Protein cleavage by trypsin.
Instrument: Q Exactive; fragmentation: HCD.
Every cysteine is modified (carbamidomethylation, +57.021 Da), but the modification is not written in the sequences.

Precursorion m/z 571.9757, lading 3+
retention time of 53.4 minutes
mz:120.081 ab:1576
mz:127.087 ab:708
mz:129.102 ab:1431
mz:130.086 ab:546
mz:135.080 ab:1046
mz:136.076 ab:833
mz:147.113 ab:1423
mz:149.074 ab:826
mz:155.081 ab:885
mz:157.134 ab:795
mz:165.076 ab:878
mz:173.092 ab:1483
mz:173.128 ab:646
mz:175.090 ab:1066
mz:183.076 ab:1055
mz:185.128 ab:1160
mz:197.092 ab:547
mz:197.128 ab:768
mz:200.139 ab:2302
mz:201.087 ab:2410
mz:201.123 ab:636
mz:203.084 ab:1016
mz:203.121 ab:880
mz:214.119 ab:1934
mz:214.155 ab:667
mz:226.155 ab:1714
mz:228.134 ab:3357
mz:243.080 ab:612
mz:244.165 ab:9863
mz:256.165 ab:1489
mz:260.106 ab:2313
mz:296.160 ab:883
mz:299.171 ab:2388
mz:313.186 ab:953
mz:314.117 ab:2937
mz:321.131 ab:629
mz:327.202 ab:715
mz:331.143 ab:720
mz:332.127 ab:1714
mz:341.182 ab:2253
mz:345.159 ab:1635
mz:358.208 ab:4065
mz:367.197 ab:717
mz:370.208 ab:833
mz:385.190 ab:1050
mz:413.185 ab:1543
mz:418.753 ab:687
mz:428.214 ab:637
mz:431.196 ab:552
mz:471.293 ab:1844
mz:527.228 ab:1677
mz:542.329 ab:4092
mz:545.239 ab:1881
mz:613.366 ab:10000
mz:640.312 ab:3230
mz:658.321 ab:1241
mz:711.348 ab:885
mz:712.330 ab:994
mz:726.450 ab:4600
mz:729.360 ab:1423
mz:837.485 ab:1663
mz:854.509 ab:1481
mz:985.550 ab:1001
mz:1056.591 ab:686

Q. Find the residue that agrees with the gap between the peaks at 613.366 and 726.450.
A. Between the peaks lies a gap of 113.084, matching leucine or isoleucine (L/I), for which the residue mass is 113.084.

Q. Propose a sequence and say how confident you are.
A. EAMVNIAMQIAALNPK 99%

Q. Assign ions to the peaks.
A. {"129.102": "y1-H2O", "130.086": "y1-NH3", "147.113": "y1", "157.134": "int IA-CO", "173.092": "a2", "175.090": "int AM-CO", "183.076": "b2-H2O", "185.128": "int IA", "200.139": "int NI-CO", "201.087": "b2", "203.084": "int AM", "214.119": "int VN", "226.155": "y2-H2O", "228.134": "int NI", "244.165": "y2", "256.165": "int IAA", "260.106": "int MQ", "299.171": "int NIA", "313.186": "int QIA", "314.117": "b3-H2O", "327.202": "int VNI", "331.143": "int AMQ", "332.127": "b3", "341.182": "y3-NH3", "345.159": "int MVN", "358.208": "y3", "370.208": "int AALN", "413.185": "b4-H2O", "431.196": "b4", "471.293": "y4", "527.228": "b5-H2O", "542.329": "y5", "545.239": "b5", "613.366": "y6", "640.312": "b6-H2O", "658.321": "b6", "711.348": "b7-H2O", "712.330": "b7-NH3", "726.450": "y7", "729.360": "b7", "837.485": "y8-NH3", "854.509": "y8", "985.550": "y9", "1056.591": "y10"}

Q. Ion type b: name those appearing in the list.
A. b2, b3, b4, b5, b6 and b7.

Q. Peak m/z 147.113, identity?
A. m/z: 147.113 | Ion: y1 | Description: the last residue (K), charge 1+

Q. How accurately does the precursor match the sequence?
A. The m/z calculates to 571.9724, so the error is +5.8 ppm.